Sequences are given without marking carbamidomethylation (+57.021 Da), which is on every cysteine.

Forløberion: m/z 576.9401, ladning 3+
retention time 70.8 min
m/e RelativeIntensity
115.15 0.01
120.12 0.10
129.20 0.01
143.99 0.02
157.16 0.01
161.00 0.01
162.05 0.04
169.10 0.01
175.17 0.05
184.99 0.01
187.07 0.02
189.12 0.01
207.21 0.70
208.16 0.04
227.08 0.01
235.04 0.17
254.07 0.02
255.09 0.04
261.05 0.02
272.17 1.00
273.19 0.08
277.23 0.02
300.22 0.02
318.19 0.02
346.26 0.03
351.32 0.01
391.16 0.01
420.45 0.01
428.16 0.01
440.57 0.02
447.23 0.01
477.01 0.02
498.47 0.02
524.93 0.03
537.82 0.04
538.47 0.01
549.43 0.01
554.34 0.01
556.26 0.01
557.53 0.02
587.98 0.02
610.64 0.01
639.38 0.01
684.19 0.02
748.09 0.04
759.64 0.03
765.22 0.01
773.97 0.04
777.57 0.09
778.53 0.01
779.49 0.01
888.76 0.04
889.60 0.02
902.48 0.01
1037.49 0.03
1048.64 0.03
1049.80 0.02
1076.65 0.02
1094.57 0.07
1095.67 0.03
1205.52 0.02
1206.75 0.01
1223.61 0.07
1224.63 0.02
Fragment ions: 120.12 (immonium F) | 175.17 (y1) | 207.21 (a2) | 235.04 (b2) | 254.07 (y2-18) | 255.09 (y2-17) | 272.17 (y2) | 346.26 (b3-18) | 524.93 (y9^2+) | 748.09 (y13^2+) | 777.57 (b14^2+) | 1048.64 (y9) | 1049.80 (y9 isotope)
Peptide: SFEGMEPAAFFKDPR - 90%
Chemical formula: C79H113N19O23S
Theoretical neutral mass: 1727.7977 Da
Matched intensity: 68%
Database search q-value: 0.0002
Neutral mass: 1727.798 Da

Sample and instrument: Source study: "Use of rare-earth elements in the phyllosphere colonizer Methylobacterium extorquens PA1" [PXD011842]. This one is from Methylorubrum extorquens PA1. Recorded for this sample: strain: PA1; material: bacterial cells. Cleavage enzyme: trypsin. Acquisition details: instrument Orbitrap Fusion, fragmentation HCD. MS2 resolution: low (0.5 m/z tolerance).